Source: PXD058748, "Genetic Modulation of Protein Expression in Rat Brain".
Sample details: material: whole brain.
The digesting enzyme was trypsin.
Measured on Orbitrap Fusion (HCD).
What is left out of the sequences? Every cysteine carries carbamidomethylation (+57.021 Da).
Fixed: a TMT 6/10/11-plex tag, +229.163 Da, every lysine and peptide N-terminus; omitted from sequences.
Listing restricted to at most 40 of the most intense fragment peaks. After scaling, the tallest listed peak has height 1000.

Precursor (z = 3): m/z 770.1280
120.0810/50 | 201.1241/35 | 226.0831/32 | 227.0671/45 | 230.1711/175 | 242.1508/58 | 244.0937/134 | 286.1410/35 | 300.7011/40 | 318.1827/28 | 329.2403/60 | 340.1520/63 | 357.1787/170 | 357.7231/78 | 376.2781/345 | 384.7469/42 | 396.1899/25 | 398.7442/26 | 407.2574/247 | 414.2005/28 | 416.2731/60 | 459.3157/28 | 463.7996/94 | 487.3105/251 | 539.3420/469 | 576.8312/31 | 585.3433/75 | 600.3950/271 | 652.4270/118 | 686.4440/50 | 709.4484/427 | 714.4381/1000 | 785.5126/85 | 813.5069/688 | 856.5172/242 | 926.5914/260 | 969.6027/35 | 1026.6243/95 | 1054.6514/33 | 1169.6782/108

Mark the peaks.
376.28  y1 +K
539.34  y2 +Y
652.43  y3 +L
709.45  y4 +G
856.52  y5 +F
969.60  y6 +L
1026.62  y7 +G
329.24  b1 +V
416.27  b2 +S
487.31  b3 +A
600.40  b4 +L
714.44  b5 +N
813.51  b6 +V
926.59  b7 +L
1054.65  b8 +Q
1169.68  b9 +D
459.32  a3
686.44  a5
785.51  a6
242.15  internal LQ
244.09  internal QD
286.14  internal DLG
318.18  internal GLF
357.18  internal LQD
414.20  internal QDLG
120.08  immonium F
230.17  tag ion

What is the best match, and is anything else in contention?
VSALNVLQDLGLFGLYK (99%)

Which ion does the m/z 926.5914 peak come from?
The peak at m/z 926.5914 is assigned to b7, which represents the first 7 residues (VSALNVL), charge 1+.